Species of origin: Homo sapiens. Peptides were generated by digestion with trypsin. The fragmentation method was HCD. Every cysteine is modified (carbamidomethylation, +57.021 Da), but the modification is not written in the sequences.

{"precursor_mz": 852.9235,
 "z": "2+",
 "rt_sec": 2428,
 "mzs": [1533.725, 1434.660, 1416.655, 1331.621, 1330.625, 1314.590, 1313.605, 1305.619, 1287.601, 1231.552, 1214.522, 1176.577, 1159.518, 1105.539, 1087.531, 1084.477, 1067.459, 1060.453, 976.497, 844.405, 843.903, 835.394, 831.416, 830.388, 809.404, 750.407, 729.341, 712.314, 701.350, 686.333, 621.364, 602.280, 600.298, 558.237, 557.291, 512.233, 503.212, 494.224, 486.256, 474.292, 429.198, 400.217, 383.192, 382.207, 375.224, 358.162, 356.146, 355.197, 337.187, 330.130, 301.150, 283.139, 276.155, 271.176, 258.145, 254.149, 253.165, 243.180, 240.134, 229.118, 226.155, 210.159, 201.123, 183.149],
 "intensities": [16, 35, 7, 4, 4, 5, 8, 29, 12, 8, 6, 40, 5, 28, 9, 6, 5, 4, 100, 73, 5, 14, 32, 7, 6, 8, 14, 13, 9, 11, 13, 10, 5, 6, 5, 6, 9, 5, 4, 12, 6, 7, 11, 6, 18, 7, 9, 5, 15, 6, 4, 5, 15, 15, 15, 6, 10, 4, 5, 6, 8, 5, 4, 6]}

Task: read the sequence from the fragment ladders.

The precursor ion (m/z 852.9235, charge 2+) has a neutral mass of 1703.832 Da.

We read the y series from the C-terminus, starting from water plus a proton (19.018):
y2 276.155: +257.137 = tentatively E + K, or R + T, order unknown
y3 375.224: +99.069 = V
y4 474.292: +99.068 = V
y5 621.364: +147.072 = F
y6 750.407: +129.043 = E
y8 976.497: +226.090 = tentatively E + P, order unknown
y9 1105.539: +129.042 = E
y10 1176.577: +71.038 = A
y11 1305.619: +129.042 = E
y12 1434.660: +129.041 = E
y13 1533.725: +99.065 = V
Gap between the last y ion and the whole peptide (MH+): 171.11 = K with the terminal +43.01

Start at 1.007 (a proton) and follow the b series from the N-terminus:
b? 271.176: +270.169 = a gap (residues unknown)
b? 400.217: +129.041 = E
b? 600.298: +200.081 = tentatively A + E, order unknown
b? 729.341: +129.043 = E
b? 1084.477: +355.136 = a gap (residues unknown)
b? 1231.552: +147.075 = F
b? 1330.625: +99.073 = V
Last b -> MH+ - H2O (whole peptide): 356.20 = a gap (residues unknown)

Result: [+43.0058]-KVEEAE[gap 226.090]EFVV[gap 257.137], incomplete where a mass is shown.

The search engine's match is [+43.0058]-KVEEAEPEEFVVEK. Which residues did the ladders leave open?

Gap 226.090 -> PE (226.095)
Gap 257.137 -> EK (257.138)
The peptide's calculated mass is 1703.825 Da.

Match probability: 0.99
Ions assigned: 201.12 -> internal-VE-28, 229.12 -> internal-VE, 243.18 -> a2, 253.17 -> b2-18, 254.15 -> b2-17, 258.15 -> y2-18, 271.18 -> b2, 276.16 -> y2, 330.13 -> internal-EEA, 356.15 -> internal-EPE, 358.16 -> internal-VEE, 375.22 -> y3, 382.21 -> b3-18, 383.19 -> b3-17, 400.22 -> b3, 429.20 -> internal-VEEA, 474.29 -> y4, 503.21 -> internal-PEEF, 512.23 -> b4-17, 600.30 -> b5, 602.28 -> internal-PEEFV, 621.36 -> y5, 701.35 -> a6, 712.31 -> b6-17, 729.34 -> b6, 750.41 -> y6, 844.41 -> prec-17(2+), 976.50 -> y8, 1067.46 -> b9-17, 1084.48 -> b9, 1087.53 -> y9-18, 1105.54 -> y9, 1176.58 -> y10, 1214.52 -> b10-17, 1231.55 -> b10, 1287.60 -> y11-18, 1305.62 -> y11, 1330.63 -> b11, 1331.62 -> b11+i, 1416.66 -> y12-18, 1434.66 -> y12, 1533.73 -> y13